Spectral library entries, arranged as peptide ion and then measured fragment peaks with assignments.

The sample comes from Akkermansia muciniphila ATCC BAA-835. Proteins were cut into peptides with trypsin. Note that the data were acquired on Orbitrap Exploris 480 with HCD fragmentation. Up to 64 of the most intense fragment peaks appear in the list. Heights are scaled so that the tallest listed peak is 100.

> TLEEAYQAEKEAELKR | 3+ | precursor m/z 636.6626
#1 101.071 5 (imm(Q))
#2 102.055 3 (imm(E))
#3 110.072 2
#4 129.102 10
#5 131.082 6
#6 136.076 6 (imm(Y))
#7 143.118 3
#8 158.092 2 (y1-NH3)
#9 159.076 3
#10 175.119 8 (y1)
#11 187.144 91 (a2)
#12 201.123 2
#13 215.139 26 (b2)
#14 243.134 3 (internal-LE)
#15 259.093 3 (internal-EE)
#16 273.120 2
#17 278.153 4
#18 292.129 2 (internal-YQ)
#19 312.119 2 (internal-EEA-H2O)
#20 330.130 5 (internal-EEA)
#21 341.182 3
#22 344.187 3
#23 359.192 4
#24 365.186 8
#25 414.237 2
#26 416.298 4 (y3)
#27 436.223 6
#28 472.221 3
#29 537.301 4 (y9++)
#30 545.339 3 (y4)
#31 559.284 4
#32 592.327 3 (y10-H2O++)
#33 592.821 5 (y10-NH3++)
#34 596.632 2
#35 601.331 6 (y10++)
#36 616.382 5 (y5)
#37 618.328 3
#38 630.314 4
#39 630.658 3 (prec-H2O+++)
#40 659.386 2
#41 668.014 3
#42 682.863 15 (y11++)
#43 705.021 2
#44 711.023 3
#45 718.381 24 (y12++)
#46 734.707 5
#47 745.421 8 (y6)
#48 773.898 6 (y13-H2O++)
#49 782.903 33 (y13++)
#50 788.417 3
#51 829.416 3
#52 829.904 2
#53 838.420 20 (y14-H2O++)
#54 847.425 100 (y14++)
#55 873.515 8 (y7)
#56 894.449 11
#57 903.968 7 (y15++)
#58 944.974 10
#59 1001.517 5
#60 1002.558 9 (y8)
#61 1066.042 3
#62 1073.596 14 (y9)
#63 1101.552 3
#64 1201.658 6 (y10)
Reliability: very high, 99%

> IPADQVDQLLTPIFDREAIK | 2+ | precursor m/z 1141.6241
#1 120.080 12 (imm(F))
#2 126.907 15
#3 129.102 57 (y1-H2O)
#4 175.118 11
#5 183.148 11 (a2)
#6 284.122 11
#7 377.144 10
#8 389.248 12
#9 397.204 9 (b4)
#10 412.179 12
#11 511.251 20 (internal-PADQV)
#12 525.264 13 (b5)
#13 591.305 21
#14 616.378 22 (y5)
#15 624.341 18 (b6)
#16 626.274 9
#17 739.361 32 (b7)
#18 740.352 10
#19 805.332 9
#20 864.100 11
#21 867.423 21 (b8)
#22 867.902 12
#23 878.460 13 (y7)
#24 924.449 10
#25 943.520 16 (y16++)
#26 944.008 16
#27 948.164 9
#28 980.511 26 (b9)
#29 988.494 12
#30 1012.521 13
#31 1037.052 13
#32 1051.028 11
#33 1068.544 13
#34 1076.553 11 (b10-NH3)
#35 1085.089 28 (y19++)
#36 1085.583 51 (y19++ 13C)
#37 1086.061 27
#38 1088.608 70 (y9)
#39 1120.586 11
#40 1124.574 14
#41 1132.599 20 (prec-H2O++)
#42 1133.099 36 (prec-NH3++)
#43 1134.067 12
#44 1137.841 21
#45 1138.086 16
#46 1176.608 12 (b11-H2O)
#47 1189.659 40 (y10)
#48 1190.647 23
#49 1197.073 10
#50 1198.640 12
#51 1285.695 16 (y11-NH3)
#52 1286.657 23
#53 1287.127 13
#54 1295.144 100
#55 1302.733 27 (y11)
#56 1350.724 14
#57 1359.187 16
#58 1415.842 18 (y12)
#59 1416.776 15
#60 1437.070 16
#61 1543.888 15 (y13)
#62 1544.859 14
#63 1658.934 16 (y14)
#64 1659.904 16
Reliability: very high, 99%